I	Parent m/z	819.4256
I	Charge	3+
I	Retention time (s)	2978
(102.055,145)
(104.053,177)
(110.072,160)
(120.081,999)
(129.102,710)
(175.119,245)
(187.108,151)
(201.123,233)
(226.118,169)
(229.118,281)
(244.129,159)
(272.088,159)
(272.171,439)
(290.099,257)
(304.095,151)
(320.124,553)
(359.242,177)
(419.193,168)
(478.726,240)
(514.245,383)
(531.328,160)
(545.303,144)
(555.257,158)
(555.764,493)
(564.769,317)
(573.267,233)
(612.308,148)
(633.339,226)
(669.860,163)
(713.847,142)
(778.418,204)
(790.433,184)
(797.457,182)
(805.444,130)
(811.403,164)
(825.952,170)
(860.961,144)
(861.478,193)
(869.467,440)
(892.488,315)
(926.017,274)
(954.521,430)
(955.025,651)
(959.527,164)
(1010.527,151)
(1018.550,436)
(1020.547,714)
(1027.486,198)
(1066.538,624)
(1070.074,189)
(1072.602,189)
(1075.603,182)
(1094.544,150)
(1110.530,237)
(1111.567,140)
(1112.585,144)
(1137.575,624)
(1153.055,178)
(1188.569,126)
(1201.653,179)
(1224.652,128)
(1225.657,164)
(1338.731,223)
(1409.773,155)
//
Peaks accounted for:
175.119,y1
320.124,b3
419.193,b4
1010.527,y19-H2O++
102.055,imm(E)
104.053,imm(M)
110.072,imm(H)
120.081,imm(F)
Best match: DGFVMGEGAGVVILETLEHAQKR (uncertain, 60%)

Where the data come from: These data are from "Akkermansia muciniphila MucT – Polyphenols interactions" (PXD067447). Organism(s): Akkermansia muciniphila ATCC BAA-835. Sample details: strain: MucT (ATCC BAA-835); material: cells; medium: basal medium; treatment: vehicle control; time: 12 h. Digestion protease: trypsin. Fragmentation by HCD; spectra measured on Orbitrap Exploris 480.